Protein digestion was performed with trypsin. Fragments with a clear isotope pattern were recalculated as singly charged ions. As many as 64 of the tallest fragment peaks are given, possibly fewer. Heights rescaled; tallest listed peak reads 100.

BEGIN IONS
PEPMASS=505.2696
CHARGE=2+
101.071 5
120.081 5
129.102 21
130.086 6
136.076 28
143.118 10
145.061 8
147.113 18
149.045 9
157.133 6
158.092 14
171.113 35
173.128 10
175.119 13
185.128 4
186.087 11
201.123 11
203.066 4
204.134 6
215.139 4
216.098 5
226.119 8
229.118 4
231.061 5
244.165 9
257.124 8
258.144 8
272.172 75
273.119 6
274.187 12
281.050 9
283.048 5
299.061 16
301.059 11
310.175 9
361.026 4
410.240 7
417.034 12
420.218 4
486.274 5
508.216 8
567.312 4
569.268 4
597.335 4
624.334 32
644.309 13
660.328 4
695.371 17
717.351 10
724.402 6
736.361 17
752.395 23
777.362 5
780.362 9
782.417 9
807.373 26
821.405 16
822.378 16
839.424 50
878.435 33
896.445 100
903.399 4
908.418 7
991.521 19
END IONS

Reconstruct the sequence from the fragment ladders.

The precursor has m/z 505.2696 and charge 2+, which gives a neutral mass of 1008.525 Da.

y ions: C-terminus first, starting mass water plus a proton (19.018):
y1 147.113: +128.095 = K
y2 310.175: +163.062 = Y
y ion 567.312: +257.137 = a gap (could be E + K, or R + T, in either order)
y ion 624.334: +57.022 = G
y ion 695.371: +71.037 = A
y ion 752.395: +57.024 = G
y ion 839.424: +87.029 = S
y ion 896.445: +57.021 = G
Taking the last y ion from MH+ leaves 113.09 = L/I

Start at 1.007 (a proton) and follow the b series from the N-terminus:
b2 171.113: +170.106 = a gap (could be A + V, or G + L/I, in either order)
b3 258.144: +87.031 = S

Combined: LGSGAG(257.137 Da)YK. These steps give only the mass of each gap. Mass does not tell L from I, so L stands for either.

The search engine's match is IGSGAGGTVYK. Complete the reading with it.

257.137 Da is GTV, whose residues add up to 257.138.
The whole peptide comes to 1008.524 Da, against 1008.525 measured.

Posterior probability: 99%
Marked peaks: y10 896.445, y9 839.424, b2 171.113, y10-18 878.435, y6 624.334, Y immonium 136.076, y8 752.395, y1-18 129.102, y1 147.113, y7 695.371, int. GAG 186.087, int. TV 201.123, a2 143.118, int. TV-28 173.128, y2 310.175, int. GS 145.061, b3 258.144, int. GSGA 273.119, y1-17 130.086, int. SGA 216.098, y9^2 420.218, y5 567.312